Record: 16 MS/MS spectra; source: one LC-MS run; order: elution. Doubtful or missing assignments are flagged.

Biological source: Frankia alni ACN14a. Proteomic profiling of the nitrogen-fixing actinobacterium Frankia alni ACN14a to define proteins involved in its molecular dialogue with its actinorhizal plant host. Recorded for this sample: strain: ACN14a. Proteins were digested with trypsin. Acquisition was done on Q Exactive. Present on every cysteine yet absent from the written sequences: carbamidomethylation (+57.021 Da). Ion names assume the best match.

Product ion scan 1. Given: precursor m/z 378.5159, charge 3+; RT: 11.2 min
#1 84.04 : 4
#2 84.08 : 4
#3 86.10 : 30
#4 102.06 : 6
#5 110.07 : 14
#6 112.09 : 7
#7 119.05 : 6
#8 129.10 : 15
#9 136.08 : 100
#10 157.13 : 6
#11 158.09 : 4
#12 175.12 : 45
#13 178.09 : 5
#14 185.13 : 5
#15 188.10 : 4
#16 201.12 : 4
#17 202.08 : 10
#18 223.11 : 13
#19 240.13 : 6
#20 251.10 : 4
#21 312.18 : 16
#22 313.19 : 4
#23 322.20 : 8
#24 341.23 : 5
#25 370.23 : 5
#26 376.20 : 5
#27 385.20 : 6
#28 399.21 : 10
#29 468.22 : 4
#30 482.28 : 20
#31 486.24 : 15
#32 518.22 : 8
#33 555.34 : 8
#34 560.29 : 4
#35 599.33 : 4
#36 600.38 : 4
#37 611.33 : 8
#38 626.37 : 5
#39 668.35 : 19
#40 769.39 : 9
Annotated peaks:
136.08 → imm. Y
175.12 → y1
86.10 → imm. L/I
482.28 → y4
668.35 → y6
312.18 → y2
110.07 → imm. H
223.11 → a2
202.08 → internal SN
769.39 → y7
611.33 → y5
112.09 → imm. R-NH3
385.20 → y7^2
102.06 → imm. E
376.20 → y7-H2O^2
158.09 → y1-NH3
251.10 → b2
84.04 → imm. E-H2O
Assignment: YSNTGEGLHR
Posterior probability: 0.99
Error: -0.2 ppm
Bond coverage: 7 of 9
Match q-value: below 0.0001

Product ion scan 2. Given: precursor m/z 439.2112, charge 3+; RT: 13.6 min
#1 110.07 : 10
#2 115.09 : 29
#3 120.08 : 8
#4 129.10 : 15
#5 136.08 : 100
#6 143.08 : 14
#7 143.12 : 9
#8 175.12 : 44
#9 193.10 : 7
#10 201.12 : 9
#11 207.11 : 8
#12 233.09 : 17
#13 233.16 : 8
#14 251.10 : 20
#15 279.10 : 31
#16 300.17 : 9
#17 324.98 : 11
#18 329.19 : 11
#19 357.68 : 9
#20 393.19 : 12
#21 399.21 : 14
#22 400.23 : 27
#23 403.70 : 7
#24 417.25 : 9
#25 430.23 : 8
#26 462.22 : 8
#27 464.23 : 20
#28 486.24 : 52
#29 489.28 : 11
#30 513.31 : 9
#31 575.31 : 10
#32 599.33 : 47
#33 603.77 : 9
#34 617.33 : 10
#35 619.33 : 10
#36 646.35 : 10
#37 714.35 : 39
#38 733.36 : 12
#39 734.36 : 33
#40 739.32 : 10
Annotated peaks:
136.08 → imm. Y
175.12 → y1
400.23 → y4-CH4SO
464.23 → y4
393.19 → y3
329.19 → y3-CH4SO
739.32 → b7
513.31 → y5-CH4SO
207.11 → a2
462.22 → b9^2
Assignment: AYRGM(+15.99)GSLAAM(+15.99)R
Posterior probability: 0.90
Error: -4.2 ppm
Bond coverage: 4 of 11
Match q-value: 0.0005

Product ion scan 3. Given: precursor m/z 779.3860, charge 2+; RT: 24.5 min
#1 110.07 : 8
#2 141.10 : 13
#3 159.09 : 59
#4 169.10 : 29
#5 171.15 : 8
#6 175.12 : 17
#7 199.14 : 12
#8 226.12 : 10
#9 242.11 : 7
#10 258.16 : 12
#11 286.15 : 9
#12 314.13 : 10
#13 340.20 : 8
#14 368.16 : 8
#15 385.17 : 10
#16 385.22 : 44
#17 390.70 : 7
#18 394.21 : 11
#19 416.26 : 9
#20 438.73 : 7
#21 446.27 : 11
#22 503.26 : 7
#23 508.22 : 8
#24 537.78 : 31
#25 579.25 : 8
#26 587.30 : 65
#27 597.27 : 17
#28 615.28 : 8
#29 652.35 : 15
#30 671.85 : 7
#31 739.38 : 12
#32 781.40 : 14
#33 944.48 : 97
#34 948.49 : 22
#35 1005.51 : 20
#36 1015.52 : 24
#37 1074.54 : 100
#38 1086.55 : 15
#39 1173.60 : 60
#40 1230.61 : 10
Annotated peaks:
587.30 → y13^2
1173.60 → y13
948.49 → y10
1005.51 → y11
175.12 → y1
394.21 → internal PAPAG
314.13 → b3
385.17 → b4
226.12 → internal PAG
503.26 → y11^2
390.70 → y8^2
Assignment: TDPAPAGPAPAGPAPDR
Posterior probability: 0.90
Error: -0.6 ppm
Bond coverage: 6 of 16
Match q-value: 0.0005
Probable co-eluting peptide: VVWVPTHSPGSHVR, 2+, precursor 779.42. Ions: b2 199.14, b3 385.22, y6 652.35, y7 739.38, y10 1074.54

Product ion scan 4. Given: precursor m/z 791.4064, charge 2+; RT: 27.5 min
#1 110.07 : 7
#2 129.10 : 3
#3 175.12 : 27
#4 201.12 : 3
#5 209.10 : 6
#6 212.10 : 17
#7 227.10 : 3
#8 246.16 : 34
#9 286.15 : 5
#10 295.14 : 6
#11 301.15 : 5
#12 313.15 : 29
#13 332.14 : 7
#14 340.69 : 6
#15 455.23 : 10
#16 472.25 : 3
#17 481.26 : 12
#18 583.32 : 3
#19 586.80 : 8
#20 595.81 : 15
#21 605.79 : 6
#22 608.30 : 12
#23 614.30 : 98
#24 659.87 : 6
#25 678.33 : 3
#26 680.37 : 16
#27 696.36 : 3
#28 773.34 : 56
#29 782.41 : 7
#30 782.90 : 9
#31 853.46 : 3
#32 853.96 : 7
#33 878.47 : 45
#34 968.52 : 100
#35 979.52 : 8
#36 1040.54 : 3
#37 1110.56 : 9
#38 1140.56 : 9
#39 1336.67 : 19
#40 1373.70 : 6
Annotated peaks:
968.52 → y10
614.30 → b5
246.16 → y2
175.12 → y1
1336.67 → b13
455.23 → y4-NH3
1110.56 → b11
1140.56 → y12
782.90 → p-NH3^2
782.41 → p-H2O^2
286.15 → b2
227.10 → internal PE
201.12 → internal VT
853.46 → y9-H2O
472.25 → y4
Assignment: VWRGDPGAVTAPEAR
Posterior probability: 0.90
Error: -4.9 ppm
Bond coverage: 6 of 14
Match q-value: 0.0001

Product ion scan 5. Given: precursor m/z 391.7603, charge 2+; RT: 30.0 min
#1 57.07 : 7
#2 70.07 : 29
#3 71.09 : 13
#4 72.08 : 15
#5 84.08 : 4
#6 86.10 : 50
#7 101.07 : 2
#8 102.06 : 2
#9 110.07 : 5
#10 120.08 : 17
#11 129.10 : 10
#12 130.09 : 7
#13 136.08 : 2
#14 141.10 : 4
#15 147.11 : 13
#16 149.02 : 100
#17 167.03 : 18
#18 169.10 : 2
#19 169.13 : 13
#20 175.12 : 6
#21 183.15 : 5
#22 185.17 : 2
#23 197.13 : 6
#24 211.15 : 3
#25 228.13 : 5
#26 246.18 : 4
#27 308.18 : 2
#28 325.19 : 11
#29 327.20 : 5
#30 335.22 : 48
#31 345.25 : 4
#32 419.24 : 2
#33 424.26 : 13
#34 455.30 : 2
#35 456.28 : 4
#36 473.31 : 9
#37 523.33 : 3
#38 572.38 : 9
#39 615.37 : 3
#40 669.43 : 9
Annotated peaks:
86.10 → imm. L/I
335.22 → y6^2
70.07 → imm. P
72.08 → imm. V
169.13 → internal PV-CO
424.26 → internal PVQV
147.11 → y1
325.19 → internal PVQ
129.10 → y1-H2O
572.38 → y5
669.43 → y6
473.31 → y4
130.09 → y1-NH3
197.13 → internal PV
327.20 → internal VQV
228.13 → internal VQ
183.15 → a2
84.08 → imm. K-NH3
246.18 → y2
456.28 → y4-NH3
345.25 → y3
523.33 → internal PVQVV
211.15 → b2
101.07 → imm. Q
455.30 → y4-H2O
Assignment: LPVQVVK
Posterior probability: 0.99
Error: -0.2 ppm
Bond coverage: 6 of 6
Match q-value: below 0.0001

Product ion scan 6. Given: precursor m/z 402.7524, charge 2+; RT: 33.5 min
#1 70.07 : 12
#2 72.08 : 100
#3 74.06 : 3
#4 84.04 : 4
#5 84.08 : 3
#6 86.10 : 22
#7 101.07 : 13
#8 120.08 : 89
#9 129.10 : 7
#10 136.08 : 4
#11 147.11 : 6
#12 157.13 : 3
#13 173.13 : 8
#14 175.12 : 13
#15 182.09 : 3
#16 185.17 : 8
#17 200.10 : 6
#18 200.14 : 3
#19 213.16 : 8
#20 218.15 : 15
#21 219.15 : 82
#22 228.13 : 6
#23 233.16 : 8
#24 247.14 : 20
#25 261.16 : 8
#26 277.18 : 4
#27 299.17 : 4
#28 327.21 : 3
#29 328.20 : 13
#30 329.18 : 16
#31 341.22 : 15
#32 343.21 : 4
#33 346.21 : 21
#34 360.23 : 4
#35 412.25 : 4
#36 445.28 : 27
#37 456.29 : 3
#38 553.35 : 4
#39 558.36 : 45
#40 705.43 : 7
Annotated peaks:
72.08 → imm. V
120.08 → imm. F
219.15 → a2
558.36 → y5
445.28 → y4
86.10 → imm. L/I
346.21 → y3
247.14 → b2
329.18 → y3-NH3
341.22 → internal LVQ
218.15 → y2
328.20 → y3-H2O
101.07 → imm. Q
261.16 → internal FL
233.16 → internal FL-CO
213.16 → internal LV
185.17 → internal LV-CO
705.43 → y6
129.10 → y1-H2O
200.10 → internal QA
228.13 → internal VQ
147.11 → y1
299.17 → internal VQA
412.25 → internal LVQA
360.23 → b3
84.04 → imm. Q-NH3
84.08 → imm. K-NH3
200.14 → y2-H2O
Assignment: VFLVQAK
Posterior probability: 0.99
Error: -0.3 ppm
Bond coverage: 6 of 6
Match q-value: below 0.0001

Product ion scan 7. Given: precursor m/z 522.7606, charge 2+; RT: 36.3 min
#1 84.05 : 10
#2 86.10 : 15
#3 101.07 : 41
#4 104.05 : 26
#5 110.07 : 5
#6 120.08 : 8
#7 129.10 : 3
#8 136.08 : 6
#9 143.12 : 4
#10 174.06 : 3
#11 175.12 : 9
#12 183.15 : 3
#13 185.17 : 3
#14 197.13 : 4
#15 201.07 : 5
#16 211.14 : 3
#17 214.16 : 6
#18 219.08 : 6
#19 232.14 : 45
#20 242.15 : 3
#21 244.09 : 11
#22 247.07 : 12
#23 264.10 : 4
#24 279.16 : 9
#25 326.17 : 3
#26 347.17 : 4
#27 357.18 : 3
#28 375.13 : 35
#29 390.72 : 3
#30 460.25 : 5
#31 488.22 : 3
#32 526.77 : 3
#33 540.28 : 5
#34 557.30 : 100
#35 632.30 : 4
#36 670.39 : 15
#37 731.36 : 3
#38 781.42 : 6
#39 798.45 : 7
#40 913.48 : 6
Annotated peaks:
557.30 → y5
232.14 → y2
101.07 → imm. Q
375.13 → b3
104.05 → imm. M
86.10 → imm. L/I
670.39 → y6
247.07 → b2
244.09 → internal DQ
84.05 → imm. Q-NH3
279.16 → y5^2
175.12 → y1
798.45 → y7
913.48 → y8
219.08 → a2
781.42 → y7-NH3
214.16 → internal QL-CO
540.28 → y5-NH3
460.25 → y4
347.17 → y3
326.17 → internal PLD
488.22 → b4
183.15 → internal LP-CO
357.18 → internal DQL
390.72 → y7-H2O^2
211.14 → internal LP
242.15 → internal QL
Assignment: MDQLPLDGR
Posterior probability: 0.99
Error: -0.3 ppm
Bond coverage: 8 of 8
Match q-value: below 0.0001

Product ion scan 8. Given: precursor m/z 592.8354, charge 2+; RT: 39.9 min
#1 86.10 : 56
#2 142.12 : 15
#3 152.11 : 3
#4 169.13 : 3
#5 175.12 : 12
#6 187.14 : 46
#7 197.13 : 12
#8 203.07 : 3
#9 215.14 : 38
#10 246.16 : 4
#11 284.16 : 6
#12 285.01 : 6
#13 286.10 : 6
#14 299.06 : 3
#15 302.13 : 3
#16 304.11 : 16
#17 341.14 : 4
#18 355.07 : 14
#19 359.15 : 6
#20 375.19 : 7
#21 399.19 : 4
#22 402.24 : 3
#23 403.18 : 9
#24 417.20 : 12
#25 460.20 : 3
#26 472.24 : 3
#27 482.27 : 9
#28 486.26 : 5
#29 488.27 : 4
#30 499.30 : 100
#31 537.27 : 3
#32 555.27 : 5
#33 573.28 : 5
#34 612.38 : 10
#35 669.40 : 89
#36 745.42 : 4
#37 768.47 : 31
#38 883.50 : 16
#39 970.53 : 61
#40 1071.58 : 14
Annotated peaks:
499.30 → y5
669.40 → y7
970.53 → y10
86.10 → imm. L/I
187.14 → a2
215.14 → b2
768.47 → y8
883.50 → y9
304.11 → internal TSD
1071.58 → y11
197.13 → b2-H2O
175.12 → y1
417.20 → b4
612.38 → y6
482.27 → y5-NH3
403.18 → internal TSDV
284.16 → b3-H2O
359.15 → internal SDVG
286.10 → internal TSD-H2O
573.28 → b6
555.27 → b6-H2O
399.19 → b4-H2O
246.16 → y2
402.24 → y4
203.07 → internal SD
302.13 → internal SDV
Assignment: ITSDVGIPGVAR
Posterior probability: 0.99
Error: +0.1 ppm
Bond coverage: 10 of 11
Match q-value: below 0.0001

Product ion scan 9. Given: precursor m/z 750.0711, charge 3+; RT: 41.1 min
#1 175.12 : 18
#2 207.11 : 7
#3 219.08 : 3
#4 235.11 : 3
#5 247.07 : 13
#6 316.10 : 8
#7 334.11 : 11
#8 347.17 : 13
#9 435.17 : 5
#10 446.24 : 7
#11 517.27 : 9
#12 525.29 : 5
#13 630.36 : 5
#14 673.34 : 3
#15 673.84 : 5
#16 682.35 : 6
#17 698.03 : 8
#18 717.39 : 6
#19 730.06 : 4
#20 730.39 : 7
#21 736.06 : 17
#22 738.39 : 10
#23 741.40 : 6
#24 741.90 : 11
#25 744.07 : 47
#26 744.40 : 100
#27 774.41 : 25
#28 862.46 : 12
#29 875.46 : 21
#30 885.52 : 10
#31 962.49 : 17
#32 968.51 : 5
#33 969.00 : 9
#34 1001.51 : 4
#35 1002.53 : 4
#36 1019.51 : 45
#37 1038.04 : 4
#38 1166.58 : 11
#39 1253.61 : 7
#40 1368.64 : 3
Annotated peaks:
744.40 → p-NH3^3
744.07 → p-H2O^3
175.12 → y1
862.46 → y15^2
885.52 → y8
969.00 → y17^2 isotope
698.03 → y18^3
682.35 → b11^2
673.84 → b11-NH3^2
525.29 → b4
968.51 → y17^2
1038.04 → y18-NH3^2
673.34 → b11-H2O^2
Assignment: RRPDGSYIRFDENAAVLIR
Posterior probability: 0.60
Probable co-eluting peptide: MDSFGSTGSLAVGDR, 2+, precursor 750.34. Ions: b2 247.07, b3 334.11, y3 347.17, y4 446.24, y5 517.27, y6 630.36, y7 717.39, y8 774.41, y9 875.46, y10 962.49, y11 1019.51, y12 1166.58, y13 1253.61, y14 1368.64

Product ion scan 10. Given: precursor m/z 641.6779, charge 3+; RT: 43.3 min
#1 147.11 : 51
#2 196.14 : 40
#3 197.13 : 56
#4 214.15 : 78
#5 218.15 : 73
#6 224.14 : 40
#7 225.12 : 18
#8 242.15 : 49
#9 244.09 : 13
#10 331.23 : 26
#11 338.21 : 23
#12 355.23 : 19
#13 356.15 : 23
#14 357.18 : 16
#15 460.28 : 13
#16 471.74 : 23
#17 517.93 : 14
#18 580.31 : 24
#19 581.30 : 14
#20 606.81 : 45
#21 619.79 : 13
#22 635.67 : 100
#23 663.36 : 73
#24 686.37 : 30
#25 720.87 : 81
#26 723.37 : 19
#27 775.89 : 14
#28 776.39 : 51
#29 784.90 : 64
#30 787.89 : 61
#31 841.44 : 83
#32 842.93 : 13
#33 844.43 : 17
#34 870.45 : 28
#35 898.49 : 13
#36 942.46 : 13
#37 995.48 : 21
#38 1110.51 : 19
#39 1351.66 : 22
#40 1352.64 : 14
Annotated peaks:
635.67 → p-H2O^3
841.44 → y15^2
720.87 → y13^2
214.15 → a2
218.15 → y2
663.36 → y12^2
784.90 → y14^2
787.89 → b14-H2O^2
147.11 → y1
776.39 → y14-NH3^2
242.15 → b2
606.81 → y11^2
224.14 → b2-H2O
686.37 → y6
870.45 → y8
331.23 → y3
580.31 → b5-H2O
338.21 → b3-NH3
356.15 → internal PEE
723.37 → b13-H2O^2
355.23 → b3
225.12 → b2-NH3
844.43 → b15-H2O^2
357.18 → internal LQD
775.89 → y14-H2O^2
460.28 → y4
244.09 → internal QD
Assignment: QLLQDLGREPSPEEIAK
Posterior probability: 0.99
Error: +0.5 ppm
Bond coverage: 11 of 16
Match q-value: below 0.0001

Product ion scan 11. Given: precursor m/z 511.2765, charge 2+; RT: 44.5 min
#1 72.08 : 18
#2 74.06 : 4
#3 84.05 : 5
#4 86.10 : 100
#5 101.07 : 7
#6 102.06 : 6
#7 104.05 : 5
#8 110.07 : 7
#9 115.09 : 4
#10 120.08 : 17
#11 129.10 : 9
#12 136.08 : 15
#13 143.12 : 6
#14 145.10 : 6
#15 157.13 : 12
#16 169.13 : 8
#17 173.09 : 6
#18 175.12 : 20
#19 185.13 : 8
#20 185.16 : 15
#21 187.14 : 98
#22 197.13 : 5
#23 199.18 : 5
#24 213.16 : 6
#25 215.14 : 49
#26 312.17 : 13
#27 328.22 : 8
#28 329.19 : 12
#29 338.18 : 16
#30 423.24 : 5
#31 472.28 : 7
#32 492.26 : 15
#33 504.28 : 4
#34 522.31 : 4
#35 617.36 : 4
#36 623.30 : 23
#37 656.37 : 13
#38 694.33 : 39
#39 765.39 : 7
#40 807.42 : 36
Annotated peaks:
86.10 → imm. L/I
187.14 → a2
215.14 → b2
694.33 → y6
807.42 → y7
623.30 → y5
175.12 → y1
136.08 → imm. Y
492.26 → y4
312.17 → y3-NH3
329.19 → y3
157.13 → internal LA-CO
185.13 → internal LA
328.22 → b3
197.13 → b2-H2O
104.05 → imm. M
74.06 → a1
Assignment: TLLAMYPGR
Posterior probability: 0.99
Error: -4.1 ppm
Bond coverage: 6 of 8
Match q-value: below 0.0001

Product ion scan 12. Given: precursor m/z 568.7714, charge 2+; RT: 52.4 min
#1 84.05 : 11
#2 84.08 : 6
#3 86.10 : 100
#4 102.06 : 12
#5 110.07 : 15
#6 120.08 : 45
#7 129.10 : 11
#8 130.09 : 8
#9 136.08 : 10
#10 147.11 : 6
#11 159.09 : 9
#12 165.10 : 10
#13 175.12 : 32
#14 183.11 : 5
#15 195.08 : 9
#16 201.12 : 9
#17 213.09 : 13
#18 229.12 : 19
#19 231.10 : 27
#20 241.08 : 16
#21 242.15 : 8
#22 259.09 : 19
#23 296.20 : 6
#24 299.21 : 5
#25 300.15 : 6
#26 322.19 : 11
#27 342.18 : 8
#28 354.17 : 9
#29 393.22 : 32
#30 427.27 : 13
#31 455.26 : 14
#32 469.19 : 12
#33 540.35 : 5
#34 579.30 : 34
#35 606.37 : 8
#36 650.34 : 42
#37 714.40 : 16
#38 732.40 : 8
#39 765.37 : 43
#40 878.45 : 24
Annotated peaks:
86.10 → imm. L/I
120.08 → imm. F
765.37 → y6
650.34 → y5
579.30 → y4
175.12 → y1
393.22 → y3
231.10 → a2
878.45 → y7
259.09 → b2
229.12 → internal LD
241.08 → b2-H2O
469.19 → b4-H2O
102.06 → a1
322.19 → y2
84.05 → imm. E-H2O
159.09 → imm. W
201.12 → internal LD-CO
354.17 → b3-H2O
300.15 → internal LDA
Assignment: EELDAWAFR
Posterior probability: 0.99
Error: -1.4 ppm
Bond coverage: 7 of 8
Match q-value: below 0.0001

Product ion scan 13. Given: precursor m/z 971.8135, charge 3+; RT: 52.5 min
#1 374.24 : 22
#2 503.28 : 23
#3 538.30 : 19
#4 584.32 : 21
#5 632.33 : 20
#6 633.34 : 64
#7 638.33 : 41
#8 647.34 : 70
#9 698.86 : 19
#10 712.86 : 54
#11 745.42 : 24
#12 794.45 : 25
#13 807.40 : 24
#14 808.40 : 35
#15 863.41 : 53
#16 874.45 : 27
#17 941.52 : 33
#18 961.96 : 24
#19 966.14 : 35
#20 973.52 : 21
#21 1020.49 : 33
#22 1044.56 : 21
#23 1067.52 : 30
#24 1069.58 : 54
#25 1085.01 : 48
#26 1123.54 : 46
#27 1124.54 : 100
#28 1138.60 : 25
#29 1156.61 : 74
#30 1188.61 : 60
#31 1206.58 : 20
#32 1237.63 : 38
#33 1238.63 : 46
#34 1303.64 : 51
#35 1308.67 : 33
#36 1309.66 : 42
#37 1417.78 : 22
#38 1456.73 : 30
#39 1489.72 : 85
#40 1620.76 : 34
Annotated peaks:
1489.72 → y13
1156.61 → b11
647.34 → b12^2
1188.61 → y11
1069.58 → b10
712.86 → b13^2
863.41 → b15^2
1303.64 → y12
1085.01 → b20^2
638.33 → b12-H2O^2
966.14 → p-NH3^3
1620.76 → y14
1020.49 → b19^2
941.52 → b9
874.45 → y7
794.45 → b8
1138.60 → b11-H2O
961.96 → b18-H2O^2
745.42 → y6
503.28 → y4
374.24 → y3
973.52 → y8
584.32 → b6
1044.56 → y9
632.33 → y5
Assignment: VAAGREPLFQSHMWDGSAVELEENLK
Posterior probability: 0.99
Error: +2.1 ppm
Bond coverage: 16 of 25
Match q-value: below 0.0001

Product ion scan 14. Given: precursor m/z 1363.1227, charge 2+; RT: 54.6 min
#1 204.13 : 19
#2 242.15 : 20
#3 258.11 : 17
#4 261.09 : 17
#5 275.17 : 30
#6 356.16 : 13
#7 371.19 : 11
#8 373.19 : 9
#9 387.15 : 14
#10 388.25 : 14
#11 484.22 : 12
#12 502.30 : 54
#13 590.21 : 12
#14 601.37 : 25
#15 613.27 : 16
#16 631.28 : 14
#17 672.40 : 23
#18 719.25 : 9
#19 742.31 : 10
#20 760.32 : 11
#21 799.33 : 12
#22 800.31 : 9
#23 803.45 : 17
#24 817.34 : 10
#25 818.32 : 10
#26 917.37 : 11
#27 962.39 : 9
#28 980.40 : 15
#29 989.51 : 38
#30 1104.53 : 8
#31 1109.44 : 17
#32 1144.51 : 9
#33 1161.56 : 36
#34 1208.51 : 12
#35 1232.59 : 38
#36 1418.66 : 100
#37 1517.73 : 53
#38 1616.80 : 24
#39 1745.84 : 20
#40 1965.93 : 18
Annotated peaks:
1418.66 → y15
502.30 → y5
1517.73 → y16
1232.59 → y13
989.51 → y10
1161.56 → y12
275.17 → y3
601.37 → y6
1616.80 → y17
672.40 → y7
1745.84 → y18
242.15 → internal LQ
204.13 → y2
1965.93 → y20
1109.44 → b9
803.45 → y8
261.09 → b2
258.11 → internal QE
613.27 → b5-H2O
980.40 → b8
631.28 → b5
388.25 → y4
387.15 → internal QEE
356.16 → b3-H2O
799.33 → b7-H2O
1208.51 → b10
484.22 → b4-H2O
760.32 → b6
371.19 → internal LQE
817.34 → b7
742.31 → b6-H2O
962.39 → b8-H2O
373.19 → internal MLQ
800.31 → b7-NH3
1104.53 → y11
Assignment: EMLQEEGYEVVGEAGDGEMAVNLAGK
Posterior probability: 0.99
Error: +1.8 ppm
Bond coverage: 19 of 25
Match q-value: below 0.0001

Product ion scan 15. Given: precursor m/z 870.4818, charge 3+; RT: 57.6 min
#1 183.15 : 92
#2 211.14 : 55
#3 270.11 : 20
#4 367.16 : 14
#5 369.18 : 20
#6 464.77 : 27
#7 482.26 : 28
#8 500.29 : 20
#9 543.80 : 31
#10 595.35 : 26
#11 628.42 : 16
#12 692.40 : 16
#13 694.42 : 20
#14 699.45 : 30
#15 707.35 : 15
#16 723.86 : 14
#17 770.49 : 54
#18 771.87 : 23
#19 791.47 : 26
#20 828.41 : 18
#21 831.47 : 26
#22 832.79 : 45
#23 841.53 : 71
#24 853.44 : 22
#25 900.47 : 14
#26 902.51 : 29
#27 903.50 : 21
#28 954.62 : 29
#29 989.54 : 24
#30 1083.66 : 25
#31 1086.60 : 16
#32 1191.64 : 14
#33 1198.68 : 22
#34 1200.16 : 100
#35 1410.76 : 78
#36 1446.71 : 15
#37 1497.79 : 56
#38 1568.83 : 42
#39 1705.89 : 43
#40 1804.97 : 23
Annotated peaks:
1200.16 → y23^2
183.15 → a2
1410.76 → y13
841.53 → y8
1497.79 → y14
211.14 → b2
770.49 → y7
832.79 → y24^3
1705.89 → y16
1568.83 → y15
699.45 → y6
954.62 → y9
482.26 → internal PGDVL
595.35 → internal PGDVLI
1083.66 → y10
1804.97 → y17
853.44 → y16^2
1198.68 → y11
270.11 → internal PGD
369.18 → internal PGDV
828.41 → b16^2
628.42 → y5
692.40 → b7
1191.64 → y23-NH3^2
367.16 → internal PPGD
Assignment: LPPGDVLIVHASPDDELAAANILLR
Posterior probability: 0.99
Error: +0.4 ppm
Bond coverage: 15 of 24
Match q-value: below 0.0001

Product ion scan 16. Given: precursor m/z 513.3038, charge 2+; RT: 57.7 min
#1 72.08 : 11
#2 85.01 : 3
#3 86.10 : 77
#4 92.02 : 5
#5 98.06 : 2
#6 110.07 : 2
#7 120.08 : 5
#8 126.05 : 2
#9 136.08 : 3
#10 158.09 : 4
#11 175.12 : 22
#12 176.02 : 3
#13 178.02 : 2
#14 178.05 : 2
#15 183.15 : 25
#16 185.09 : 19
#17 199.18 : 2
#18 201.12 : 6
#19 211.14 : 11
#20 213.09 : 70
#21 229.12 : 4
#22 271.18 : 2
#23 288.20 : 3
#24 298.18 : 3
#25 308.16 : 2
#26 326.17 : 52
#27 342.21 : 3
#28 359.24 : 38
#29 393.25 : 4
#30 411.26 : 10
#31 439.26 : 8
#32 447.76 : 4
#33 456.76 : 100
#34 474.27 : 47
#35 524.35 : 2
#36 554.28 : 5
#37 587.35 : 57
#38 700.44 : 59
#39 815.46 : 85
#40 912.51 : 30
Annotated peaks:
456.76 → y8^2
815.46 → y7
86.10 → imm. L/I
213.09 → internal PD
700.44 → y6
587.35 → y5
326.17 → b3
474.27 → y4
359.24 → y3
912.51 → y8
183.15 → a2
175.12 → y1
185.09 → internal PD-CO
211.14 → b2
411.26 → a4
439.26 → b4
201.12 → internal DL-CO
554.28 → internal PDLLD
447.76 → y8-H2O^2
229.12 → internal DL
158.09 → y1-NH3
288.20 → y2
298.18 → a3
308.16 → b3-H2O
271.18 → y2-NH3
Assignment: IPDLLDALR
Posterior probability: 0.70
Other possibilities: LPDLLDALR - 0.30
Mass alone cannot separate the I and L versions.